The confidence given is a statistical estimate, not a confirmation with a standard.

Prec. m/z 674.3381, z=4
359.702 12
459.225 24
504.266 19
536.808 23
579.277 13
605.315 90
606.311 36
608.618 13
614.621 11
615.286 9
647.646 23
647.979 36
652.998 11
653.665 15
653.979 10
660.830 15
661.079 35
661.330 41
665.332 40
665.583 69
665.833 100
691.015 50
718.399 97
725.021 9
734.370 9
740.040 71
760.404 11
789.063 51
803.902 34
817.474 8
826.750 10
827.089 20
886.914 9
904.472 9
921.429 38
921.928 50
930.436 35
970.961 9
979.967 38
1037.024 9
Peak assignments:
504.266,y4
605.315,y5
718.399,y6
359.702,y6^2
817.474,y7
760.404,y14^2
652.998,y18^3
691.015,y19^3
740.040,y20^3
789.063,y21^3
826.750,y22^3
459.225,b4-H2O
579.277,b10-H2O^2
886.914,b16-H2O^2
930.436,b17-H2O^2
979.967,b18-H2O^2
827.089,y22^3 M+1
Candidate peptides:
- ESIFFNSHNVSKPESSSVLTELDK - 90%
Theoretical neutral mass: 2693.3184 Da; Precursor error: +1.8 ppm; Explained intensity: 47%; Backbone bonds with an ion: 10 of 23; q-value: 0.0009; Source protein: Inositol-tetrakisphosphate 1-kinase (Itpk1, Q8BYN3); Protein positions: 226-249; Neutral mass: 2693.323 Da; Stretches of unproven order: E1-S2, S7-V10, S11-S17, E21-K24

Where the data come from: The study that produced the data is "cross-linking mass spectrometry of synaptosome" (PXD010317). Sample source (organism): Mus musculus. Conditions of this sample: run type: fraction series; strain: C57BL/6; material: cerebellum; extract: synaptosome fraction; treatment: DSSO cross-linking; fraction: SCX fraction 17. Protease: trypsin. The peptide ions were fragmented by CID; the mass spectrometer was LTQ Orbitrap Elite.